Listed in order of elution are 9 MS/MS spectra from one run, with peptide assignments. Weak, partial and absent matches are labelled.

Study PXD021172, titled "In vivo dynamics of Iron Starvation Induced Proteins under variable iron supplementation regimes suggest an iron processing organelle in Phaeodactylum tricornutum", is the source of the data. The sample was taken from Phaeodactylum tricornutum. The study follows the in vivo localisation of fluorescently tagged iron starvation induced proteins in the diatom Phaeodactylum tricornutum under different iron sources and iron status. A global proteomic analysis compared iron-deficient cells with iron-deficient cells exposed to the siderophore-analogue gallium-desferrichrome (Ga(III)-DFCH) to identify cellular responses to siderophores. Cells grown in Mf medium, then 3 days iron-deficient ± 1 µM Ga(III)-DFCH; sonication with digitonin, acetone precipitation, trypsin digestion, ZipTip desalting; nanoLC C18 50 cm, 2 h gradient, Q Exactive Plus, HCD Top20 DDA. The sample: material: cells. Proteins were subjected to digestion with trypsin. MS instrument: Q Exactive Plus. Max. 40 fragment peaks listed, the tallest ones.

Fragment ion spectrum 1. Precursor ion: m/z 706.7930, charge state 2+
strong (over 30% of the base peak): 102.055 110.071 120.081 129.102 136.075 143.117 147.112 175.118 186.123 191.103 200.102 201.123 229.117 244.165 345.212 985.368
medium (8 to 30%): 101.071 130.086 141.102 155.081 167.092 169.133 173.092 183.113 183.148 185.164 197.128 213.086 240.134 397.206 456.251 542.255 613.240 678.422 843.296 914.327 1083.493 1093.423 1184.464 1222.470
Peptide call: EVAQAADDAAEETA, carrying a sodium ion in place of a proton (+21.982 Da) at an undetermined site (prob. 40%)
Measured neutral mass: 1411.571 Da
Annotation: 201.123 [a2] | 985.368 [y10] | 102.055 [a1] | 229.117 [b2] | 191.103 [y2] | 1184.464 [y12] | 101.071 [Q immonium] | 914.327 [y9] | 1222.470 [b12] | 1093.423 [b11] | 843.296 [y8] | 173.092 [y2-H2O]

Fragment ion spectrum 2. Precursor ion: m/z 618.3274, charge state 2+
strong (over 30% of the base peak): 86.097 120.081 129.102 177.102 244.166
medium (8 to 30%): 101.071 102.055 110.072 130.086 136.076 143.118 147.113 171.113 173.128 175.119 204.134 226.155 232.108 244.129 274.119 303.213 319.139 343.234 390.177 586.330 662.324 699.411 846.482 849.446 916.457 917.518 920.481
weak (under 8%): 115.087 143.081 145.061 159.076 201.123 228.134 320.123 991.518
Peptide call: [Carbamidomethyl]-FNAFLPADKR (prob. 35%)
Measured neutral mass: 1234.640 Da
Annotation: 120.081 [F immonium] | 86.097 [L/I immonium] | 177.102 [a1] | 175.119 [y1] | 244.129 [internal-DK] | 303.213 [y2] | 586.330 [y5] | 390.177 [b3] | 699.411 [y6] | 319.139 [b2] | 846.482 [y7] | 917.518 [y8]

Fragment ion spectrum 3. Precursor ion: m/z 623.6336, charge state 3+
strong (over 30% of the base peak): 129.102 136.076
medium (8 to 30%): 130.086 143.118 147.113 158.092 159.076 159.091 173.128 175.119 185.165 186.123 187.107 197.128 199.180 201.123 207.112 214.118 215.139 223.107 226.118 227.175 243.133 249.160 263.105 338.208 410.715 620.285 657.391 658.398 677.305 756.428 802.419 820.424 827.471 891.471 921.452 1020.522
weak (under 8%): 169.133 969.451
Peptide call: DKIGSESALGSFGTDAE[Carbamidomethyl]K (prob. 20%); or DKIGSESALGSFGTD[Carbamidomethyl]AEK (prob. 15%)
Measured neutral mass: 1867.879 Da
Annotation (best match): 129.102 [y1-H2O] | 147.113 [y1] | 130.086 [y1-NH3] | 677.305 [y6] | 620.285 [y5] | 226.118 [b2-H2O]

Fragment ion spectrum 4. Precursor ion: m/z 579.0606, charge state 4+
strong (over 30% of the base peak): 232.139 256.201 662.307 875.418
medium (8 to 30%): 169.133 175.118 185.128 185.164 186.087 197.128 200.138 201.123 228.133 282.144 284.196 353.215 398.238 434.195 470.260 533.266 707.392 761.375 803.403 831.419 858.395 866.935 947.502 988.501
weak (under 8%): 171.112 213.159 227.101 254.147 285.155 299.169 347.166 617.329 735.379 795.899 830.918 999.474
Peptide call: ALVANLAAANNFKETH[Carbamidomethyl]LTTEK (prob. 15%); or ALVANLAAANNFKE[Carbamidomethyl]THLTTEK (prob. 5%); or ALVANLAAANNFKETHLTTE[Carbamidomethyl]K (prob. 5%)
Measured neutral mass: 2312.213 Da
Annotation (best match): 256.201 [a3] | 185.128 [b2] | 284.196 [b3] | 398.238 [internal-LVAN] | 831.419 [y14²⁺ 13C] | 285.155 [internal-VAN] | 830.918 [y14²⁺] | 299.169 [internal-ANL]

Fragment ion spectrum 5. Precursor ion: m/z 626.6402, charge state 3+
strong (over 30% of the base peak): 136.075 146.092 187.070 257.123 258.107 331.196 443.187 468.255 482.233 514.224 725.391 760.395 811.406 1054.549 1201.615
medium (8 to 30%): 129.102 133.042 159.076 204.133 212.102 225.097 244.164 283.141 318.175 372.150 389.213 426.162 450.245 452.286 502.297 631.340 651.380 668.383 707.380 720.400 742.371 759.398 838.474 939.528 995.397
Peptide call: [Carbamidomethyl]-AQDAAYFDTLGTVHSPK (prob. 75%)
Measured neutral mass: 1876.899 Da
Annotation: 136.075 [Y immonium] | 725.391 [y7] | 258.107 [internal-DAA] | 514.224 [b5] | 1054.549 [y10] | 443.187 [b4] | 331.196 [y3] | 1201.615 [y11] | 187.070 [internal-DA] | 257.123 [b2] | 468.255 [y4] | 244.164 [y2] | 838.474 [y8] | 939.528 [y9] | 159.076 [internal-GT] | 707.380 [y7-H2O] | 372.150 [b3] | 426.162 [b4-NH3] | 129.102 [y1-H2O] | 450.245 [y4-H2O] | 225.097 [internal-HS]

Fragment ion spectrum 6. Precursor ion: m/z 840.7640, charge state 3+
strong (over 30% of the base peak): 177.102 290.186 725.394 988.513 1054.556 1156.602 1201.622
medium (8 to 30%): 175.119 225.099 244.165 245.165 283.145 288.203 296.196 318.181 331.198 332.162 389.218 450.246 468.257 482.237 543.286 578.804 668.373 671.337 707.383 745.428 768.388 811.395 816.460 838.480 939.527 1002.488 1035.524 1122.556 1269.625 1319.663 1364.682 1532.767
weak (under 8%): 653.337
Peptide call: [Carbamidomethyl]-FIADKLAGDPAYFDTLGTVHSPK (prob. 70%)
Measured neutral mass: 2519.270 Da
Annotation: 290.186 [a2] | 177.102 [a1] | 725.394 [y7] | 1054.556 [y10] | 1156.602 [b11] | 1201.622 [y11] | 988.513 [b9] | 318.181 [b2] | 331.198 [y3] | 939.527 [y9] | 838.480 [y8] | 244.165 [y2] | 468.257 [y4] | 1364.682 [y12] | 1532.767 [y14] | 816.460 [b7] | 1319.663 [b12] | 389.218 [b3] | 578.804 [b11²⁺] | 450.246 [y4-H2O] | 745.428 [b6] | 707.383 [y7-H2O] | 543.286 [b10²⁺] | 668.373 [y6] | 332.162 [internal-PAY] | 225.099 [internal-HS]

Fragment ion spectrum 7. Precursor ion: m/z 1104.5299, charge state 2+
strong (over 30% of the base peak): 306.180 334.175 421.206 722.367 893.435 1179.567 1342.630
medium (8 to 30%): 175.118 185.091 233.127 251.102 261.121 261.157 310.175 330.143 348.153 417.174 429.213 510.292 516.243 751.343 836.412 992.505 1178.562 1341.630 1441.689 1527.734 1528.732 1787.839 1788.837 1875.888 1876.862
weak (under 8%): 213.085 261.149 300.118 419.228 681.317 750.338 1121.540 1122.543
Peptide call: [Carbamidomethyl]-LYSPYSVYGEVGNPDSLYK (prob. 75%)
Measured neutral mass: 2207.045 Da
Annotation: 306.180 [a2] | 421.206 [b3] | 722.367 [y6] | 334.175 [b2] | 1179.567 [y11 13C] | 893.435 [y8] | 1178.562 [y11] | 330.143 [internal-YSP-H2O] | 348.153 [internal-YSP] | 1341.630 [y12] | 510.292 [y4] | 233.127 [internal-PY-CO] | 992.505 [y9] | 310.175 [y2] | 261.121 [internal-PY] | 185.091 [internal-SP] | 251.102 [internal-YS] | 836.412 [y7] | 1527.734 [y14] | 1787.839 [y16] | 213.085 [internal-PD] | 300.118 [internal-PDS] | 750.338 [b6-H2O] | 1121.540 [y10] | 681.317 [b5]

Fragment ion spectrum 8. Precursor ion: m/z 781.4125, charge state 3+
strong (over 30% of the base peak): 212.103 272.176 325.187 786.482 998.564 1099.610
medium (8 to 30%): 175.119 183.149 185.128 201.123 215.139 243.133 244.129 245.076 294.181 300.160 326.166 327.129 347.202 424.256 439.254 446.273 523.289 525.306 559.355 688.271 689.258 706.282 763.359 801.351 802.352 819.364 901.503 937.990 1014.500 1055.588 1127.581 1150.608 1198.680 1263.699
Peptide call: QFDEWIPNLVTPDNLLVTAR selected as M+1 (prob. 99%)
Modifications: none
Elemental formula: C107H165N27O32
Share of listed intensity explained: 67%
Backbone bonds with an ion: 11 of 19
Measured neutral mass: 2341.216 Da (M+1 peak)
Annotation: 998.564 [y9] | 1099.610 [y10] | 212.103 [internal-PN] | 325.187 [internal-IPN] | 786.482 [y7] | 819.364 [b6] | 559.355 [y5] | 1198.680 [y11] | 689.258 [b5-NH3] | 901.503 [y8] | 706.282 [b5] | 446.273 [y4] | 245.076 [internal-DE] | 802.352 [b6-H2O 13C] | 175.119 [y1] | 801.351 [b6-H2O] | 688.271 [b5-H2O] | 347.202 [y3] | 201.123 [internal-VT] | 327.129 [internal-PDN] | 424.256 [internal-PNLV] | 525.306 [internal-PNLVT]

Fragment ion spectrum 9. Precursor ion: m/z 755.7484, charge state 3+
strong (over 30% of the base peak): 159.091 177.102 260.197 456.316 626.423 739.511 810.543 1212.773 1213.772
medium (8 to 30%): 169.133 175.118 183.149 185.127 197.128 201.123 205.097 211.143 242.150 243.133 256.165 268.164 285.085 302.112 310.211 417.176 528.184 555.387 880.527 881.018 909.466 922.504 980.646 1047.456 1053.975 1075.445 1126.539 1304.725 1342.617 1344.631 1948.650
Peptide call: GFWDPSYSIPLGIALAVPVLK plus a sodium ion in place of a proton (+21.982 Da), site not determined (prob. 90%)
Measured neutral mass: 2264.223 Da
Annotation: 456.316 [y4] | 159.091 [W immonium] | 177.102 [a2] | 810.543 [y8] | 626.423 [y6] | 260.197 [y2] | 739.511 [y7] | 1075.445 [b9] | 1047.456 [a9] | 1342.617 [b12] | 183.149 [internal-IP-CO] | 268.164 [internal-PLG] | 197.128 [internal-VP] | 528.184 [b4] | 555.387 [y5] | 169.133 [internal-VP-CO] | 980.646 [y10] | 201.123 [internal-SI] | 256.165 [internal-ALA] | 310.211 [internal-PVL] | 211.143 [internal-IP] | 185.127 [internal-IA] | 205.097 [b2] | 242.150 [internal-GIA]